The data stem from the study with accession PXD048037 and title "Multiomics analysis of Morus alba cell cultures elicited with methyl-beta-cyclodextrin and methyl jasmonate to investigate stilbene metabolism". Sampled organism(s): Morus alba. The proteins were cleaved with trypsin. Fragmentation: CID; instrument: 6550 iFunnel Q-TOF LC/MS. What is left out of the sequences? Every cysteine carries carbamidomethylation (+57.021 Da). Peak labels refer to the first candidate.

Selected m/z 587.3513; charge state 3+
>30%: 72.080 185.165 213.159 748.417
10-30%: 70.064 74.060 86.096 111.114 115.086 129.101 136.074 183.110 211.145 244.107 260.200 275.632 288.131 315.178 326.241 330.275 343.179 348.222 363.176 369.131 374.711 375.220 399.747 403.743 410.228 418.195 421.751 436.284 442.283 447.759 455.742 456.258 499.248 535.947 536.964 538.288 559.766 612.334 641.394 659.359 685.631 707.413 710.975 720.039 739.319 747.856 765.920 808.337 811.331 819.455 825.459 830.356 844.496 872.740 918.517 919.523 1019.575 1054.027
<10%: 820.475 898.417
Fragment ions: Imm-V = 72.080 | a2 = 185.165 | b2 = 213.159 | y6 = 748.417 | y6++ = 374.711 | y1++ = 74.060 | Imm-L/I = 86.096 | y7 = 819.455 | Imm-Y = 136.074 | y9 = 1019.575 | y14-NH3++ = 765.920 | y7++ = 410.228 | y1-H2O = 129.101 | y12-H2O++ = 659.359 | Imm-P = 70.064 | b3 = 326.241 | y4 = 538.288 | b8-NH3 = 825.459 | internal PL = 211.145 | y8 = 918.517 | y3 = 375.220
Possible peptides:
* VLIVTNTTVAPLYLDK (90%)
Mods: none; Elemental formula: C82H138N18O24; Calculated mass: 1759.0131 Da; Precursor mass error: +10.7 ppm; Explained intensity: 49%; Bonds covered: 9 of 15; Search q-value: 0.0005; Measured neutral mass: 1759.032 Da